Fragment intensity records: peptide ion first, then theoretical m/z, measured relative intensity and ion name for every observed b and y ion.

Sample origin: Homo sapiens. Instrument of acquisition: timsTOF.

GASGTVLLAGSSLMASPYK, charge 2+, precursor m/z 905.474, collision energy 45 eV
mass=374.167;height=999 b5
mass=407.229;height=639 y3
mass=494.261;height=453 y4
mass=586.320;height=330 b7
mass=699.404;height=906 b8
mass=770.441;height=453 b9
mass=809.423;height=402 y7
mass=1040.508;height=525 y10
mass=1111.545;height=752 y11
mass=1224.629;height=598 y12
mass=1245.651;height=865 b14
mass=1337.713;height=577 y13

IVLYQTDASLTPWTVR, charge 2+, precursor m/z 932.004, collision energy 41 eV
mass=274.187;height=248 y2
mass=326.244;height=172 b3
mass=375.235;height=358 y3
mass=489.307;height=505 b4
mass=561.314;height=306 y4
mass=617.366;height=103 b5
mass=658.367;height=999 y5
mass=718.413;height=134 b6
mass=759.415;height=241 y6
mass=833.440;height=293 b7
mass=872.499;height=201 y7
mass=904.477;height=134 b8
mass=959.531;height=304 y8
mass=991.509;height=132 b9
mass=1030.568;height=130 y9
mass=1104.594;height=107 b10
mass=1145.595;height=141 y10
mass=1205.641;height=252 b11
mass=1246.643;height=130 y11
mass=1302.694;height=58 b12
mass=1374.701;height=239 y12
mass=1537.765;height=83 y13
mass=1650.849;height=181 y14

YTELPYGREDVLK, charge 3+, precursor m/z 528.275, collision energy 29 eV
mass=260.197;height=98 y2
mass=265.118;height=160 b2
mass=394.161;height=100 b3
mass=408.732;height=284 y7^2
mass=538.790;height=627 y9^2
mass=595.332;height=349 y10^2
mass=603.335;height=86 y5
mass=604.298;height=210 b5
mass=659.854;height=999 y11^2
mass=710.378;height=792 y12^2
mass=759.436;height=198 y6
mass=816.457;height=236 y7
mass=979.521;height=130 y8
mass=980.484;height=83 b8
mass=1076.573;height=431 y9
mass=1224.553;height=177 b10

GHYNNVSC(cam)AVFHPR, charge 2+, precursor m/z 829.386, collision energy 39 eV
mass=272.172;height=497 y2
mass=358.151;height=393 b3
mass=409.231;height=473 y3
mass=472.194;height=549 b4
mass=556.299;height=427 y4
mass=586.237;height=473 b5
mass=655.367;height=266 y5
mass=685.305;height=999 b6
mass=726.405;height=497 y6
mass=886.435;height=370 y7
mass=973.467;height=479 y8
mass=1072.536;height=300 y9
mass=1102.474;height=266 b10
mass=1186.579;height=364 y10
mass=1249.542;height=439 b11
mass=1300.621;height=179 y11
mass=1386.601;height=323 b12
mass=1463.685;height=364 y12

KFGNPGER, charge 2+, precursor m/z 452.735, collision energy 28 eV
mass=333.192;height=777 b3
mass=447.235;height=611 b4
mass=458.236;height=870 y4
mass=544.288;height=870 b5
mass=572.279;height=555 y5
mass=629.300;height=361 y6
mass=730.352;height=361 b7
mass=776.369;height=999 y7

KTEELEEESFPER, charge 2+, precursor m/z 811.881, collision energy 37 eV
mass=401.214;height=684 y3
mass=488.235;height=481 b4
mass=548.283;height=481 y4
mass=601.319;height=999 b5
mass=635.315;height=389 y5
mass=730.362;height=527 b6
mass=764.357;height=620 y6
mass=859.404;height=694 b7
mass=893.400;height=324 y7
mass=988.447;height=500 b8
mass=1022.443;height=583 y8
mass=1222.547;height=379 b10
mass=1264.569;height=389 y10
mass=1393.612;height=296 y11
mass=1448.643;height=537 b12
mass=1494.659;height=278 y12

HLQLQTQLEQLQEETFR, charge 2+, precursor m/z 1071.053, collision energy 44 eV
mass=492.293;height=720 b4
mass=552.278;height=567 y4
mass=620.352;height=711 b5
mass=721.399;height=540 b6
mass=809.379;height=999 y6
mass=849.458;height=792 b7
mass=1050.521;height=414 y8
mass=1091.584;height=675 b9
mass=1521.754;height=522 y12

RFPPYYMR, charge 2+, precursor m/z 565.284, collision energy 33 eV
mass=632.286;height=320 y4
mass=661.346;height=999 b5
mass=729.339;height=253 y5
mass=826.392;height=324 y6
mass=955.449;height=186 b7
mass=973.460;height=200 y7

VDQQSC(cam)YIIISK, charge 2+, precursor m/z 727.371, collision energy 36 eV
mass=343.161;height=535 b3
mass=347.229;height=999 y3
mass=460.313;height=404 y4
mass=471.220;height=706 b4
mass=573.397;height=515 y5
mass=736.460;height=807 y6
mass=881.346;height=989 b7
mass=896.491;height=605 y7
mass=983.523;height=434 y8
mass=994.430;height=676 b8
mass=1107.514;height=585 b9
mass=1111.582;height=474 y9
mass=1220.598;height=464 b10
mass=1239.640;height=394 y10